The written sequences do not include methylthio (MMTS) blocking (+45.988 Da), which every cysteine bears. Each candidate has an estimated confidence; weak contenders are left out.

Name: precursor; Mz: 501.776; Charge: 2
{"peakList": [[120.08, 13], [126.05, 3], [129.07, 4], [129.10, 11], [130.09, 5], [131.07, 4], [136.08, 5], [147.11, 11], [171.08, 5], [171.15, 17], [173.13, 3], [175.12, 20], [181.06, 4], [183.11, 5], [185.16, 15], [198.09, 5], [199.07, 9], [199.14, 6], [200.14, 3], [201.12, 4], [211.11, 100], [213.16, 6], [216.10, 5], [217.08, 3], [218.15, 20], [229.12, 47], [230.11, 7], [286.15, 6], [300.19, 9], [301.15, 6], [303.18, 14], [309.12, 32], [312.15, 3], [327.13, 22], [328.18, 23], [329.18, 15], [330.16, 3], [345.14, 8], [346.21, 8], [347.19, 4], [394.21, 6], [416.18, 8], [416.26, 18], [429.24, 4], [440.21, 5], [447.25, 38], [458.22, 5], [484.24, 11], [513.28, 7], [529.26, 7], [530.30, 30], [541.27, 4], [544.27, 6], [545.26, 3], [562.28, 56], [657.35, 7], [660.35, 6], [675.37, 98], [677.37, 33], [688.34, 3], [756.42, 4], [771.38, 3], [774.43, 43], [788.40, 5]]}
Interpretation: (ac)-SVVLDTQAK, high
Backbone bonds with an ion: 7 of 8 | From protein: CCHC-type domain-containing protein (AXG93_2415s1580, A0A176VXF6) | Position in protein: 2-10 | Taxon: Marchantia polymorpha | Observed mass: 1001.537 Da | Order not fixed by the main ion series: S1-V2
Marked peaks:
147.11  y1
218.15  y2
346.21  y3
447.25  y4
562.28  y5
675.37  y6
774.43  y7
229.12  b2
328.18  b3
129.10  y1-H2O
130.09  y1-NH3
200.14  y2-H2O
329.18  y3-NH3
429.24  y4-H2O
544.27  y5-H2O
545.26  y5-NH3
756.42  y7-H2O
211.11  b2-H2O
201.12  a2
300.19  a3
171.15  internal-VV-CO
185.16  internal-VL-CO
199.07  internal-DT-H2O
199.14  internal-VV
213.16  internal-VL
217.08  internal-DT
230.11  internal-TQ
301.15  internal-TQA
312.15  internal-LDT-H2O
327.13  internal-DTQ-H2O
330.16  internal-LDT
345.14  internal-DTQ
416.18  internal-DTQA
458.22  internal-LDTQ

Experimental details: The sample under study is from Marchantia polymorpha. The protein sample was treated with trypsin for digestion. Run on Orbitrap Exploris 480, fragmented with HCD.